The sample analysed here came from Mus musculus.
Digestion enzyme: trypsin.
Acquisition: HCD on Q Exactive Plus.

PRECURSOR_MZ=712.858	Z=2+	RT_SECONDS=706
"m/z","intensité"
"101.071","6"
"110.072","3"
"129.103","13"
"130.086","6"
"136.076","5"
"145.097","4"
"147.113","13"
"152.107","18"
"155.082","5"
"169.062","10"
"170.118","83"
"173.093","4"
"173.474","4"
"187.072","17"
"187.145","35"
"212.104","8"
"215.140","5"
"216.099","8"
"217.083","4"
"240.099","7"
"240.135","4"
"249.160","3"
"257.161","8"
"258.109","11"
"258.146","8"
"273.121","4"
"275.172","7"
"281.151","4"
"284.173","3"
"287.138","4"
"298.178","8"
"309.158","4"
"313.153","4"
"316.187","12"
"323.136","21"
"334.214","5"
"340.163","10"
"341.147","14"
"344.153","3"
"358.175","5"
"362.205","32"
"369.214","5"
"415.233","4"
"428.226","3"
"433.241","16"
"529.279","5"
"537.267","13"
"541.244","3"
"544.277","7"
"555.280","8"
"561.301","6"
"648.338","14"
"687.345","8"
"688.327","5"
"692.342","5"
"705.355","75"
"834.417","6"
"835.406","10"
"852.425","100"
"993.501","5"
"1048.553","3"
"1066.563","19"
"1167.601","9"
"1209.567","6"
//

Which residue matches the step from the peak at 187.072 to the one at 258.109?
The distance between the peaks is 71.037, which fits the residue mass of alanine (A), 71.037.

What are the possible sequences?
EGATK(+86.04)FGSQASQK (confidence 90%)

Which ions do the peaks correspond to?
147.113 = y1; 275.172 = y2; 362.205 = y3; 433.241 = y4; 561.301 = y5; 648.338 = y6; 705.355 = y7; 852.425 = y8; 1066.563 = y9; 1167.601 = y10; 187.072 = b2; 258.109 = b3; 129.103 = y1-H2O; 130.086 = y1-NH3; 257.161 = y2-H2O; 258.146 = y2-NH3; 415.233 = y4-H2O; 544.277 = y5-NH3; 687.345 = y7-H2O; 688.327 = y7-NH3; 834.417 = y8-H2O; 1048.553 = y9-H2O; 169.062 = b2-H2O; 240.099 = b3-H2O; 341.147 = b4-H2O; 555.280 = b5-H2O; 145.097 = internal-AT-CO; 155.082 = internal-AT-H2O; 173.093 = internal-AT; 216.099 = internal-SQ; 273.121 = internal-GSQ; 287.138 = internal-SQA; 298.178 = internal-TK(+86.04)-H2O; 316.187 = internal-TK(+86.04); 101.071 = Imm-Q

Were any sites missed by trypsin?
Missed sites: 0.

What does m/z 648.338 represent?
The ion y6 gives the peak at m/z 648.338; it corresponds to the last 6 residues (SQASQK), charge 1+.

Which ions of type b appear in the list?
b2 and b3.